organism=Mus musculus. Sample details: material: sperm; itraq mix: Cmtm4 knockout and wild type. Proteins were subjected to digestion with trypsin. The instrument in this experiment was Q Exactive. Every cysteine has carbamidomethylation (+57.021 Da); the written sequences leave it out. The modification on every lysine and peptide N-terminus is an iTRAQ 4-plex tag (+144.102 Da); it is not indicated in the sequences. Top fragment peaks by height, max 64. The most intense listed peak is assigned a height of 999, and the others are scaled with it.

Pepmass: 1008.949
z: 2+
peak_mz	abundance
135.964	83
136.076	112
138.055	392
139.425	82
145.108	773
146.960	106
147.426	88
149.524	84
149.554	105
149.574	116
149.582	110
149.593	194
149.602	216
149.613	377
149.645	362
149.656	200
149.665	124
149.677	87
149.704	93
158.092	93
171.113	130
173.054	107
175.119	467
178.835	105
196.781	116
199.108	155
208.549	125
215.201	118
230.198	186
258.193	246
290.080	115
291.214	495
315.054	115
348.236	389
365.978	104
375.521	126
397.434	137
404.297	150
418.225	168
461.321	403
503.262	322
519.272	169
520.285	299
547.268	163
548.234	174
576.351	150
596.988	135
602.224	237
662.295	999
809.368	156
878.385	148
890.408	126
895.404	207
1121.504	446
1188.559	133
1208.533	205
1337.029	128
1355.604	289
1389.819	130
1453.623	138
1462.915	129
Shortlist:
  ICEDFSPETCNPTFR | very high
Intensity explained: 45%
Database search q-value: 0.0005
Source protein: Dynein axonemal heavy chain 12 (Dnah12, Q3V0Q1)
Measured neutral mass: 2015.883 Da
Annotation:
* 175.119 = y(1)
* 520.285 = y(4)
* 895.404 = y(7)
* 1121.504 = y(9)
* 1208.533 = y(10)
* 1355.604 = y(11)
* 258.193 = b(1)
* 418.225 = b(2)
* 547.268 = b(3)
* 662.295 = b(4)
* 809.368 = b(5)
* 158.092 = y(1)-NH3
* 503.262 = y(4)-NH3
* 1453.623 = y(12)-NH3
* 878.385 = b(6)-H2O
* 230.198 = a(1)
* 519.272 = a(3)
* 602.224 = internal PETCN
* 145.108 = cleaved tag